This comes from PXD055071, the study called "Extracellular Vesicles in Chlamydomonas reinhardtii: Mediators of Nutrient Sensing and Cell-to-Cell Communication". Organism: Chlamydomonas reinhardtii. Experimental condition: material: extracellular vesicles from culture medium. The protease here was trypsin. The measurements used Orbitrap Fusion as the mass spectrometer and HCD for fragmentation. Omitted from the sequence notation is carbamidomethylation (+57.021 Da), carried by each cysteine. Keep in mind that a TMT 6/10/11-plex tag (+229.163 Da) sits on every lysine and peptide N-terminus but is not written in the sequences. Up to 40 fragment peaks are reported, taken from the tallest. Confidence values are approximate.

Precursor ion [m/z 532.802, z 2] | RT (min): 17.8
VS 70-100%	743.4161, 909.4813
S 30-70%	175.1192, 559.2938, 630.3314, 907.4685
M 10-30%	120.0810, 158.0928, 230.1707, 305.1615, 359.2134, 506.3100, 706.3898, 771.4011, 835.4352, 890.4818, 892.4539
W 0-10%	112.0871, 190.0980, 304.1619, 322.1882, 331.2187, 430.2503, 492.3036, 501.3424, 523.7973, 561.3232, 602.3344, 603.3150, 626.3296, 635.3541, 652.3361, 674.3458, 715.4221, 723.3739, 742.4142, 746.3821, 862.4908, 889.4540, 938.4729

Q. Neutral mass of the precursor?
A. First m/z − 1.00728, then × 2: 1063.589 Da.

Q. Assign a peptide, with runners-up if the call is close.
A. EAEALFR [0.99]

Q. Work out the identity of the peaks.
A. 112.0871 = immonium R-NH3, 120.0810 = immonium F, 158.0928 = y1-NH3, 175.1192 = y1, 230.1707 = intact tag, 305.1615 = y2-NH3, 322.1882 = y2, 331.2187 = a1, 359.2134 = b1, 430.2503 = b2, 506.3100 = y4, 523.7973 = prec-H2O++, 559.2938 = b3, 602.3344 = a4, 630.3314 = b4, 635.3541 = y5, 706.3898 = y6, 715.4221 = a5, 743.4161 = b5, 862.4908 = a6, 890.4818 = b6